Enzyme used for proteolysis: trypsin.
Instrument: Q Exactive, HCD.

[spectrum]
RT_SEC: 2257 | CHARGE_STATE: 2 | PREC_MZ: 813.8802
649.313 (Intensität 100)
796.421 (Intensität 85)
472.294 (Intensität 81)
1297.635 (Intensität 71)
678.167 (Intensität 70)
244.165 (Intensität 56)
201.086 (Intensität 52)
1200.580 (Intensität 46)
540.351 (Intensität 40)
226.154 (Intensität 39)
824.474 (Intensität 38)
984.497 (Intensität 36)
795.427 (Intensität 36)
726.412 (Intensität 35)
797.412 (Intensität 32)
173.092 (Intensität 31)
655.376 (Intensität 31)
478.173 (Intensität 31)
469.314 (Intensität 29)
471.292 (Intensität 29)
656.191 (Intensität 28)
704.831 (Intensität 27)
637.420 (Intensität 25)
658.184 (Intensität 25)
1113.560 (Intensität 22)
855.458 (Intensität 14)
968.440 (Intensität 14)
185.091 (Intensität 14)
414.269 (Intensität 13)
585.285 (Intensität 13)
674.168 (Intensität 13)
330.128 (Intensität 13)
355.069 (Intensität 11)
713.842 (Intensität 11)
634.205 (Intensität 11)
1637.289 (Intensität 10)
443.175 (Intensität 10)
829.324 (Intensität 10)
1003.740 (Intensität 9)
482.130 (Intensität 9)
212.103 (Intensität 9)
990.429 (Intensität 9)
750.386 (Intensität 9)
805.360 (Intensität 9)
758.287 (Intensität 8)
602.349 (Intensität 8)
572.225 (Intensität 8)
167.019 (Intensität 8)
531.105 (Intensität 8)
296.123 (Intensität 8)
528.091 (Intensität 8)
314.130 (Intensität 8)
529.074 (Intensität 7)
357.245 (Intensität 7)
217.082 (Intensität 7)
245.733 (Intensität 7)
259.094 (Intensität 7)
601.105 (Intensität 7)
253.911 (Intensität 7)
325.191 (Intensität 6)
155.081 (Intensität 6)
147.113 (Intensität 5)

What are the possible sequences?
1. AEEPSEEEADAPKPK - 99%

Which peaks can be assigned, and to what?
mz,ion
649.313,y12++
1297.635,y12
244.165,y2
201.086,b2
1200.580,y11
540.351,y5
226.154,y2-H2O
984.497,y9
726.412,y7
173.092,a2
655.376,y6
469.314,y4
704.831,y13-H2O++
1113.560,y10
855.458,y8
185.091,internal-PS
330.128,b3
713.842,y13++
443.175,internal-EEPS
805.360,precursor-NH3++
217.082,internal-SE
259.094,internal-EE
147.113,y1

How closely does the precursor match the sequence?
Using the theoretical m/z of 813.8783, one obtains an error of +2.3 ppm.

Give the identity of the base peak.
At m/z 649.313 the ion is y12++, which denotes the last 12 residues (PSEEEADAPKPK), charge 2+.

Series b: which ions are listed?
b2 and b3.

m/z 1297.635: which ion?
That's y12 at m/z 1297.635, in other words the last 12 residues (PSEEEADAPKPK), charge 1+.